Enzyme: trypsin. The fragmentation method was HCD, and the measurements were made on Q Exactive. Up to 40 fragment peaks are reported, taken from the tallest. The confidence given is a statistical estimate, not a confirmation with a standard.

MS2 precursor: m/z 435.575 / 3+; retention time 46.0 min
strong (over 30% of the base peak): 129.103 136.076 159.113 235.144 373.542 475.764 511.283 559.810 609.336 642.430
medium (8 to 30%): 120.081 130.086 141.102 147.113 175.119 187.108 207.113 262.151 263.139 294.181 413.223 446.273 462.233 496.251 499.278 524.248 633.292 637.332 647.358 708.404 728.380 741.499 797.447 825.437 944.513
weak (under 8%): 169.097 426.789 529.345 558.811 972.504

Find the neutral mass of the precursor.
1303.703 Da, which is the difference m/z − 1.00728 multiplied by 3.

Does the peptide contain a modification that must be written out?
The answer is no.

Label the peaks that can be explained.
147.113 y1; 294.181 y2; 647.358 y6; 475.764 y8^2; 511.283 y9^2; 559.810 y10^2; 373.542 y10^3; 187.108 b2; 129.103 y1-H2O; 130.086 y1-NH3; 169.097 b2-H2O; 159.113 a2; 120.081 imm. F

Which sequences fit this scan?
SVPAFRPGAQFK
Est. probability: 99%
Could also be: none in contention